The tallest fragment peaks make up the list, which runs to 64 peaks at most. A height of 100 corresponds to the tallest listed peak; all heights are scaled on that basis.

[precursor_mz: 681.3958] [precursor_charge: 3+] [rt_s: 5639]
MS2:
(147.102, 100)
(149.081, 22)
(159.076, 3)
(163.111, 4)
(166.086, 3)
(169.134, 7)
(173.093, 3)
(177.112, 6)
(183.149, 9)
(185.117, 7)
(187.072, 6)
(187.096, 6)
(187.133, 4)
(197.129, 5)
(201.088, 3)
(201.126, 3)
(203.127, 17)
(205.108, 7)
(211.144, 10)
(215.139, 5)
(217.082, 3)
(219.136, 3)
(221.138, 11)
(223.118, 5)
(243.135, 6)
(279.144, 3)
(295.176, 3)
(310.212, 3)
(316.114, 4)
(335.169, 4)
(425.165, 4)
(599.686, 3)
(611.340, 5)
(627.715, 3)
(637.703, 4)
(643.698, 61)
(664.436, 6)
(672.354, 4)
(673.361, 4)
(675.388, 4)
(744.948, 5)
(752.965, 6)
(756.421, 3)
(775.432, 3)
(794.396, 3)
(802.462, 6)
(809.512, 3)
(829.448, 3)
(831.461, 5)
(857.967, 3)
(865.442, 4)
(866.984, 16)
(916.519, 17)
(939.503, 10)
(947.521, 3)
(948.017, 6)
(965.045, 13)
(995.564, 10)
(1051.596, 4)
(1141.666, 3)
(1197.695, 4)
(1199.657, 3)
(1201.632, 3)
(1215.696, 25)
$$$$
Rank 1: LPVEDKIRIIAQKIYGAD
Confidence: high
Modified residues: none
Molecular formula: C93H156N24O27
Precursor mass error: +4.1 ppm
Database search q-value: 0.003
Species: Homo sapiens
Measured neutral mass: 2041.166 Da
Residues the ladder does not order: K6-I10, A11-K13, Y15-D18
Fragment matches:
425.165: y4
865.442: y8
744.948: y13^2
802.462: y14^2
866.984: y15^2
916.519: y16^2
965.045: y17^2
643.698: y17^3
211.144: b2
310.212: b3
752.965: b13^2
809.512: b14^2
187.072: y2-H2O
183.149: a2
675.388: precursor-H2O^3

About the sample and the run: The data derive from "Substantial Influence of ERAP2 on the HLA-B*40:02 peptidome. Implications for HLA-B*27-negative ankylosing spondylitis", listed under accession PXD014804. Sample organism: Homo sapiens. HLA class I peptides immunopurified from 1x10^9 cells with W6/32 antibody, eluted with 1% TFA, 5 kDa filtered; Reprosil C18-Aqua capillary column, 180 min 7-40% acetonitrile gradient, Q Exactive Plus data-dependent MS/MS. Experimental condition: strain: HMy2.C1R transfected with HLA-B*40:02; material: B lymphoblastoid cells; extract: HLA class I-bound peptides (W6/32 immunoaffinity, acid elution). Sample preparation did not include digestion with a protease. Tandem mass spectra were obtained by HCD.